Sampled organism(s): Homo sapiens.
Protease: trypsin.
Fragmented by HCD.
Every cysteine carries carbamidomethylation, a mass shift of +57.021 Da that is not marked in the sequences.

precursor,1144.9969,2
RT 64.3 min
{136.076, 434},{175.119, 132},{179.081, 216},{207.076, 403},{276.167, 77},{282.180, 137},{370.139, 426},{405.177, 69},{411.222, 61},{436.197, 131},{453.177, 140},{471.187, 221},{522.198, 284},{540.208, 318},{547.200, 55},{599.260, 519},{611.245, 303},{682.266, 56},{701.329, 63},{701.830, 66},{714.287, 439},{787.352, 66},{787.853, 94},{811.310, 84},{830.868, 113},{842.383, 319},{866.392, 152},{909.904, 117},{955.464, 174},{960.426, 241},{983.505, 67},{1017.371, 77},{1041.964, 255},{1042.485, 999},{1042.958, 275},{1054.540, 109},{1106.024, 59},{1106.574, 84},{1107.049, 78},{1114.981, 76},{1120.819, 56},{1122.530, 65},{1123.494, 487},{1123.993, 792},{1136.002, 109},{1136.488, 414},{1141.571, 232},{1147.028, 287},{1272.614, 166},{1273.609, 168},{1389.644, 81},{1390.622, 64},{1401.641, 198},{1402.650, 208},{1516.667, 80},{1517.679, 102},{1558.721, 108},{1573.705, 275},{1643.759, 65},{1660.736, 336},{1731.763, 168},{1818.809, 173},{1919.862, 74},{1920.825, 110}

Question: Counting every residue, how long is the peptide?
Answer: Residue count: 19.

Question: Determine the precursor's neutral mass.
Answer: (m/z − 1.00728) × 2 = 2287.979 Da.

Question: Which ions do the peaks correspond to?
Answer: 136.076 (Y immonium) | 175.119 (y1) | 179.081 (a1) | 207.076 (b1) | 276.167 (y2) | 370.139 (b2) | 436.197 (y3) | 453.177 (b3-H2O) | 471.187 (b3) | 540.208 (b4-H2O) | 599.260 (y4) | 611.245 (b5-H2O) | 701.329 (y11 2+) | 701.830 (y11 2+ M+1) | 714.287 (y5) | 787.352 (y13 2+) | 787.853 (y13 2+ M+1) | 830.868 (y14 2+) | 842.383 (y6) | 866.392 (y15 2+) | 909.904 (y16 2+) | 955.464 (y7) | 960.426 (y17 2+) | 1017.371 (b9) | 1041.964 (y18 2+) | 1042.485 (y8) | 1136.002 (prec-H2O 2+) | 1136.488 (prec-NH3 2+) | 1141.571 (y9) | 1272.614 (y10) | 1273.609 (y10 M+1) | 1401.641 (y11) | 1402.650 (y11 M+1) | 1516.667 (y12) | 1517.679 (y12 M+1) | 1573.705 (y13) | 1660.736 (y14) | 1731.763 (y15) | 1818.809 (y16) | 1919.862 (y17)

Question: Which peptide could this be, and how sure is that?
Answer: {"[Carbamyl]-YYTSASGDEMVSLKDYCTR": "99%"}

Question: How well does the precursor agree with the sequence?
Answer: Calc. m/z 1144.9936, error +2.9 ppm.